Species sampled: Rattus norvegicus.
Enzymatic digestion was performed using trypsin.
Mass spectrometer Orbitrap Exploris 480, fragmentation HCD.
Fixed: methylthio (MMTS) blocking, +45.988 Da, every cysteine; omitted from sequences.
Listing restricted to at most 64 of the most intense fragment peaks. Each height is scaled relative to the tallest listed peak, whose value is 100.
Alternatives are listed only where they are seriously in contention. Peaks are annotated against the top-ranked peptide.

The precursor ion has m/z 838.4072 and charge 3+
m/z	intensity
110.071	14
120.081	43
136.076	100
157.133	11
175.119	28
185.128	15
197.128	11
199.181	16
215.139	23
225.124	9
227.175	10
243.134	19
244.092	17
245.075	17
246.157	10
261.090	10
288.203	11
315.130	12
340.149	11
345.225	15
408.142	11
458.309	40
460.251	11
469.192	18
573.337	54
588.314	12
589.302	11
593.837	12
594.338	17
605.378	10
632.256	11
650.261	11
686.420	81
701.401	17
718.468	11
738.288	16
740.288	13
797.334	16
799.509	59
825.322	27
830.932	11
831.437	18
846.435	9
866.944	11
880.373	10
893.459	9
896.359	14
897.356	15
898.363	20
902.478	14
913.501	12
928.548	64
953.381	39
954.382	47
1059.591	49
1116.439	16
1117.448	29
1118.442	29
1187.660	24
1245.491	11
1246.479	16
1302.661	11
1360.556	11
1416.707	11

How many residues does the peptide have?
Number of residues: 21.

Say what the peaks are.
  175.119 y1
  288.203 y2
  458.309 y4
  573.337 y5
  686.420 y6
  799.509 y7
  928.548 y8
  1059.591 y9
  1187.660 y10
  1302.661 y11
  1416.707 y12
  243.134 b2
  650.261 b5
  797.334 b6
  225.124 b2-H2O
  340.149 b3-H2O
  469.192 b4-H2O
  632.256 b5-H2O
  880.373 b7-H2O
  215.139 a2
  199.181 II-CO internal
  227.175 II internal
  244.092 DQ internal
  261.090 ME internal
  408.142 DEY internal
  120.081 immonium F
  136.076 immonium Y

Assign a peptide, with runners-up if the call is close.
ELDEYFTQANDQMEIIDGLIR [99%]